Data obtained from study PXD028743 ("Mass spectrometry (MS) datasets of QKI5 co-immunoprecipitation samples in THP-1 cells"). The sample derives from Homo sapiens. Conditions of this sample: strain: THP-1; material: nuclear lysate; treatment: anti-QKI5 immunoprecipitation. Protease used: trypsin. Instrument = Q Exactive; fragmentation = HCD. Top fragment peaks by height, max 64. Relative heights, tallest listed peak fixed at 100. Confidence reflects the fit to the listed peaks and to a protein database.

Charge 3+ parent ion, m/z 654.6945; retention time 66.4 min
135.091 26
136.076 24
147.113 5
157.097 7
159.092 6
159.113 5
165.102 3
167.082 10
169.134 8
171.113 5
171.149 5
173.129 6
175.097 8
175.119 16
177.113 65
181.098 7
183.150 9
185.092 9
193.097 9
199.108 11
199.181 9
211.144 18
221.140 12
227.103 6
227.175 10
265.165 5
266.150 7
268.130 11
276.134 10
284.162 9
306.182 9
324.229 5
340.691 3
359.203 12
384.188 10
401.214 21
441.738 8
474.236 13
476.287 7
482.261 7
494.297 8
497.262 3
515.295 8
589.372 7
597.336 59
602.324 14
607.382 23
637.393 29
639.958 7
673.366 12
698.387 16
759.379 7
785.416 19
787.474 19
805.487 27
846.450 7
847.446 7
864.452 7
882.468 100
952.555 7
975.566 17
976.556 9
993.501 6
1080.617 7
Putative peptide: IPIPSVPTFQPSTPVPER (confidence 99%)
Error: -0.3 ppm
Bond coverage: 11 of 17
Protein match: Tubulinyl-Tyr carboxypeptidase 1 (VASH1, Q7L8A9)
Protein positions: 104-121
Species: Homo sapiens
Identified fragments: int. PS-CO at 157.10; int. PS-H2O at 167.08; int. PT-CO at 171.11; y1 at 175.12; int. PT-H2O at 181.10; a2 at 183.15; int. PS at 185.09; int. PT at 199.11; b2 at 211.14; int. PE at 227.10; int. PSV-H2O at 266.15; int. FQ at 276.13; int. PSV at 284.16; b3 at 324.23; y6-H2O++ at 340.69; y3-NH3 at 384.19; y3 at 401.21; y8++ at 441.74; int. PTFQ at 474.24; int. PSVPT at 482.26; int. PIPSV at 494.30; y9-NH3++ at 497.26; b6-H2O at 589.37; y5 at 597.34; b6 at 607.38; y6 at 698.39; y7 at 785.42; b8-H2O at 787.47; b8 at 805.49; y8-H2O at 864.45; y8 at 882.47; b9 at 952.56; y9-NH3 at 993.50; b10 at 1080.62